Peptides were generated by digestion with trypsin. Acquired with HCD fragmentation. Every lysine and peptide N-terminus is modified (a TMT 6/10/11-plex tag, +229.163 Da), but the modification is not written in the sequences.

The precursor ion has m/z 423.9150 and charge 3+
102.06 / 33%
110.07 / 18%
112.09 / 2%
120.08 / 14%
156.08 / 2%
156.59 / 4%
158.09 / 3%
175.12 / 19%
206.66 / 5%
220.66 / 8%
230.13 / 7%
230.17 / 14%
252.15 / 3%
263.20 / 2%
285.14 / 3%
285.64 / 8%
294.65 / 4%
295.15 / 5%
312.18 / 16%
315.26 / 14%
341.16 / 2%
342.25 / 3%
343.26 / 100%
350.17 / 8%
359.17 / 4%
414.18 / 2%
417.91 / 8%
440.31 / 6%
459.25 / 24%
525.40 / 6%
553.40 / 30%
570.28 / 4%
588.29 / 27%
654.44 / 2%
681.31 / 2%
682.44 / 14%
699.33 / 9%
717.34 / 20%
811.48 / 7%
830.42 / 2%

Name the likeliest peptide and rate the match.
1. LPLEEFHR [99%]

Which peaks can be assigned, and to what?
175.12 [y(1)], 312.18 [y(2)], 156.59 [y(2)++], 459.25 [y(3)], 230.13 [y(3)++], 588.29 [y(4)], 294.65 [y(4)++], 717.34 [y(5)], 359.17 [y(5)++], 830.42 [y(6)], 343.26 [b(1)], 440.31 [b(2)], 553.40 [b(3)], 682.44 [b(4)], 811.48 [b(5)], 158.09 [y(1)-NH3], 295.15 [y(2)-NH3], 570.28 [y(4)-H2O], 285.64 [y(4)-H2O++], 699.33 [y(5)-H2O], 350.17 [y(5)-H2O++], 315.26 [a(1)], 525.40 [a(3)], 417.91 [p-H2O+++], 285.14 [int. FH], 414.18 [int. EFH], 102.06 [imm. E], 110.07 [imm. H], 112.09 [imm. R-NH3], 120.08 [imm. F], 230.17 [tag ion]

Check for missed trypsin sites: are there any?
Zero.

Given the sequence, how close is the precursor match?
The mass error is +11.9 ppm, as the calculated m/z is 423.9099.

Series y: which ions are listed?
y1, y2, y3, y4, y5 and y6.

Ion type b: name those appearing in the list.
b1, b2, b3, b4 and b5.